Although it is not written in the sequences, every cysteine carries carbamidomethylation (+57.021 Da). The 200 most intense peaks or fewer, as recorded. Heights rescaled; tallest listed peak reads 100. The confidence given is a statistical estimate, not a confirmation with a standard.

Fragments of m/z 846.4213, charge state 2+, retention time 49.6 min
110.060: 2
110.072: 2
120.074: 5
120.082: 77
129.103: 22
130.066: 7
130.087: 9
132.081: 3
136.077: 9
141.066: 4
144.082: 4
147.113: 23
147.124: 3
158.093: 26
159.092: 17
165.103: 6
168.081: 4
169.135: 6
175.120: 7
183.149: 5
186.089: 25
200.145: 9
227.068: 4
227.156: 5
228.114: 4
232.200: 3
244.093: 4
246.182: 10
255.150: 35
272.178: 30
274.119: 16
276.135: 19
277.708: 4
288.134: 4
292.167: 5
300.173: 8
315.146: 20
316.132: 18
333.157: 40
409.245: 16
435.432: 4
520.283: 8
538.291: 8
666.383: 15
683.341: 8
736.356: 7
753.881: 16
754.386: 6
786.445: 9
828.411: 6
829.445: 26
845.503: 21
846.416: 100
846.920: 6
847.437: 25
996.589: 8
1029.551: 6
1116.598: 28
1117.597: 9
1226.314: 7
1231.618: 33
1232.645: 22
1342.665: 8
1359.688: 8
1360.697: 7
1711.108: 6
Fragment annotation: y1 147.113, y2 246.182, y3 409.245, y4 538.291, y5 666.383, y6 829.445, y8 1029.551, y9 1116.598, y10 1231.618, y11 1359.688, y12^2+ 753.881, b2 186.089, b3 333.157, y1-H2O 129.103, y1-NH3 130.087, y4-H2O 520.283, y11-NH3 1342.665, b3-H2O 315.146, b3-NH3 316.132, a2 158.093, prec^2+ 846.416, internal-QN(deam) 244.093, internal-FQ 276.135, internal-YK 292.167, F immonium 120.082, Y immonium 136.077, y12^2+ isotope 754.386, prec^2+ isotope 846.920, y9 isotope 1117.597, y11 isotope 1360.697
First choice: NAFQN(deam)SSIYKEYVK (confidence 0.99)
Molecular formula: C77H114N18O25
Monoisotopic mass: 1690.8203 Da
Matched intensity: 65%
Cleavages seen: 11 of 13
Species: Homo sapiens
Neutral mass: 1690.828 Da

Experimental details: Sample: Homo sapiens. The peptide ions were fragmented by HCD.